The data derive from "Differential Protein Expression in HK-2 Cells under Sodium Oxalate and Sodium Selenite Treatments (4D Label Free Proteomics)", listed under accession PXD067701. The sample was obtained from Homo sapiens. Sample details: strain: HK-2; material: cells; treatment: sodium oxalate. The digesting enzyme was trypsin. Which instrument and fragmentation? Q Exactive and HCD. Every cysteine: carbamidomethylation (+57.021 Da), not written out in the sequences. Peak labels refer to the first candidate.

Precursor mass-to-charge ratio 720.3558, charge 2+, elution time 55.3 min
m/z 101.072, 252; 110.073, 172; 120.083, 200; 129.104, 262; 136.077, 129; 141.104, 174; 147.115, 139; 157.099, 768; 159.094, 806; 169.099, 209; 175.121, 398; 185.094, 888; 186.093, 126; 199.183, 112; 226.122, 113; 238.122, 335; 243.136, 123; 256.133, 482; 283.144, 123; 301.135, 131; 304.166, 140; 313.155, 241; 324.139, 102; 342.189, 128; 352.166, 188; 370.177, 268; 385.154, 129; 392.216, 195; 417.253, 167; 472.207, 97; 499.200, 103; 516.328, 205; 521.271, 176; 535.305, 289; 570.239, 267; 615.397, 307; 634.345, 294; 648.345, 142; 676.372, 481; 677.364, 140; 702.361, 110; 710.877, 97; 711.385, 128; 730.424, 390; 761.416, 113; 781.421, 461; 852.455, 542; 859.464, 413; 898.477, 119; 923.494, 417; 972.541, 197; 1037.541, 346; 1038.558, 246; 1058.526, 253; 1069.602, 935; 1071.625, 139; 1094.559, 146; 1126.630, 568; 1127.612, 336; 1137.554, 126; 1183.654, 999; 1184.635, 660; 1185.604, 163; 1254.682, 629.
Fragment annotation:
- 147.115: y1
- 392.216: y4
- 521.271: y5
- 634.345: y6
- 781.421: y7
- 852.455: y8
- 923.494: y9
- 1037.541: y10
- 129.104: y1-H2O
- 385.154: b3-H2O
- 499.200: b4-H2O
- 570.239: b5-H2O
- 120.083: Imm-F
- 159.094: Imm-W
Candidate: ESWNAAFLESSAK
Reliability: 99%
PTMs: none | Elemental formula: C64H94N16O22 | Monoisotopic mass: 1438.6729 Da | Mass error: +16.8 ppm | Intensity explained: 23% | Cleavages seen: 8 of 12 | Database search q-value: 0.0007 | Protein match: GTP-binding protein Rheb (RHEB, Q15382) | Protein positions: 139-151 | Organism: Homo sapiens | Measured neutral mass: 1438.697 Da | Stretches of unproven order: E1-W3, S10-A12